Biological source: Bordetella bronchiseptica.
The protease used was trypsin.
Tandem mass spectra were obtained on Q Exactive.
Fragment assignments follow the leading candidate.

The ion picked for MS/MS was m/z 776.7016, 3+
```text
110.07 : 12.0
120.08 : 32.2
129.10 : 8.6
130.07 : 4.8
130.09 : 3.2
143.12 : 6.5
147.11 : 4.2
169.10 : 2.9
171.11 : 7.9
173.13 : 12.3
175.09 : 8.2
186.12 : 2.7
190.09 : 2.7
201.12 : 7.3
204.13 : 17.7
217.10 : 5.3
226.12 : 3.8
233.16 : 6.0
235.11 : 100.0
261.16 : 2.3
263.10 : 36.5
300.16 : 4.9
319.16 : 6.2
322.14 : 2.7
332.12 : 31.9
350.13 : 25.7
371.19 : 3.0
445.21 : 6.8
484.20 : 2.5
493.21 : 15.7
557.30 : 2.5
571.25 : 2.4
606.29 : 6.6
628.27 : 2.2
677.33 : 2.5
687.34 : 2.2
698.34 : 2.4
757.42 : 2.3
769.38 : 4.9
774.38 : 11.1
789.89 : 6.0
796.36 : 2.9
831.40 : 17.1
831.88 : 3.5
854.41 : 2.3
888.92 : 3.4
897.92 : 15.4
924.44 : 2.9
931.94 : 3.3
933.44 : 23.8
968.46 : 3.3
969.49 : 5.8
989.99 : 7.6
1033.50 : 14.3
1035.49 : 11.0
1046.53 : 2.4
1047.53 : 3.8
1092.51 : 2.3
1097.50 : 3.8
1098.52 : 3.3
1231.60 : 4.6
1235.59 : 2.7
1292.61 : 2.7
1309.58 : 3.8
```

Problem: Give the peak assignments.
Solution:
mz,ion
147.11,y1
204.13,y2
319.16,y3
493.21,y4
606.29,y5
677.33,y6
774.38,y7
831.40,y8
968.46,y9
1097.50,y10
1309.58,y12
789.89,y14^2
854.41,y15^2
897.92,y16^2
933.44,y17^2
989.99,y18^2
1033.50,y19^2
263.10,b2
350.13,b3
1231.60,b11
129.10,y1-H2O
130.09,y1-NH3
186.12,y2-H2O
888.92,y16-H2O^2
924.44,y17-H2O^2
1098.52,y20-NH3^2
332.12,b3-H2O
445.21,b4-H2O
235.11,a2
322.14,a3
169.10,int. PA
173.13,int. SL-CO
201.12,int. SL
226.12,int. GPA
571.25,int. PALC(+71.04)D
628.27,int. PALC(+71.04)DG
110.07,imm H
120.08,imm F

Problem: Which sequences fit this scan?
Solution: DFSLASELRPDEHGPALC(+71.04)DGK
Estimated confidence: fairly high, 90%

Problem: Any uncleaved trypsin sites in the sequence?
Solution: No.

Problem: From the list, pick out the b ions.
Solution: b2, b3 and b11.

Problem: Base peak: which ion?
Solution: Ion a2 is the peak at m/z 235.11: the first 2 residues (DF), charge 1+, minus CO.